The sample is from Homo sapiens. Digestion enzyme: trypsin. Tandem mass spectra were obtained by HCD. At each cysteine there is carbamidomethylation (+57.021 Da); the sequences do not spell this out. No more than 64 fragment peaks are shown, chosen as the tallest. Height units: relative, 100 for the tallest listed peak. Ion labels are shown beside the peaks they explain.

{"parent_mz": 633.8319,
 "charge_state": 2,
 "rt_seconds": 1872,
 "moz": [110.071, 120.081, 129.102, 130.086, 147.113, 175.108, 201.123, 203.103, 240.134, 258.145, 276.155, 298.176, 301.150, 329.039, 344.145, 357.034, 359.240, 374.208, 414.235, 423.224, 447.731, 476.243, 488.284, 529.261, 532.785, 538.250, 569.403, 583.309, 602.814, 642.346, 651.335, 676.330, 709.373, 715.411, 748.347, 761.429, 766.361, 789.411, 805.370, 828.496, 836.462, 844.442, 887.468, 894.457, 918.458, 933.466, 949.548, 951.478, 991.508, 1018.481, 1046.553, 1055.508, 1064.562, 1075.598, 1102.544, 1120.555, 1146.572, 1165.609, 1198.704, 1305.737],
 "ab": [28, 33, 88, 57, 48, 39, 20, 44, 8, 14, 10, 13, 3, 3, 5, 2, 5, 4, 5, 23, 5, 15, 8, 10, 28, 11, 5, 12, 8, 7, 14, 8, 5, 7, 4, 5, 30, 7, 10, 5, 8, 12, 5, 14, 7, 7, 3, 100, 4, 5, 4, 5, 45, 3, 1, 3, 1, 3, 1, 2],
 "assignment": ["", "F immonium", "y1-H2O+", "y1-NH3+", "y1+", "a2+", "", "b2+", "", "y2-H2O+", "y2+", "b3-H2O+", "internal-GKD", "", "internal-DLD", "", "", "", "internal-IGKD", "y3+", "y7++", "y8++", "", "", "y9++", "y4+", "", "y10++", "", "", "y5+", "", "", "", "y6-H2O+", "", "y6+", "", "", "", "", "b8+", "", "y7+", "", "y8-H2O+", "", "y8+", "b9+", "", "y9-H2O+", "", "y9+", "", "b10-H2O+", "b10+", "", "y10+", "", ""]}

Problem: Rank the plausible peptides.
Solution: TTIGKDLDFEK
Posterior probability: 99%

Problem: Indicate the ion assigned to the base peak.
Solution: The ion y8+ accounts for m/z 951.478: the last 8 residues (GKDLDFEK), charge 1+.

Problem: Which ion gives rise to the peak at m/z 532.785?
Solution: The identity of the m/z 532.785 peak is y9++: the last 9 residues (IGKDLDFEK), charge 2+.

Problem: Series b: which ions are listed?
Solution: b2, b8, b9 and b10.